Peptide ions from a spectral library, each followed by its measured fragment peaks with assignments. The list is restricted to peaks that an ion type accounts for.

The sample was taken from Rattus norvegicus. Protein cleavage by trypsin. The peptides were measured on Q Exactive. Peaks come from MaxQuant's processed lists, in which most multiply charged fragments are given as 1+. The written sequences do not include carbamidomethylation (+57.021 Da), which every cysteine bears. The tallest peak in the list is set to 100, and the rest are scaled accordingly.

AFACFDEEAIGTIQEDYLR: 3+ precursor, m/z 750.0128
158.092 / 5 y1-NH3+ | 175.118 / 27 y1+ | 187.143 / 11 internal-TI-CO |
191.117 / 38 a2+ | 204.079 / 3 internal-AC-CO | 215.139 / 4 internal-TI |
219.112 / 27 b2+ | 232.074 / 12 internal-AC | 242.148 / 6 internal-IQ |
245.075 / 12 internal-DE | 279.096 / 5 internal-DY | 280.108 / 6 internal-CF-CO |
288.201 / 10 y2+ | 290.148 / 9 b3+ | 308.105 / 5 internal-CF |
330.129 / 5 internal-EEA | 356.107 / 4 internal-DEE-H2O | 374.117 / 7 internal-DEE |
379.141 / 9 internal-FAC | 392.141 / 3 internal-FDE | 423.131 / 12 internal-CFD |
445.154 / 9 internal-DEEA | 450.179 / 6 b4+ | 451.265 / 45 y3+ |
494.168 / 6 internal-ACFD | 521.188 / 6 internal-FDEE | 552.170 / 3 internal-CFDE |
566.292 / 30 y4+ | 695.333 / 47 y5+ | 712.274 / 6 b6+ |
805.385 / 24 y6-H2O+ | 806.370 / 22 y6-NH3+ | 823.396 / 97 y6+ |
841.317 / 6 b7+ | 936.478 / 32 y7+ | 970.358 / 18 b8+ |
1037.524 / 25 y8+ | 1041.393 / 21 b9+ | 1076.532 / 41 y9-H2O+ |
1094.542 / 100 y9+ | 1189.621 / 14 y10-H2O+ | 1207.625 / 13 y10+ |
1260.650 / 9 y11-H2O+
ID confidence: 99%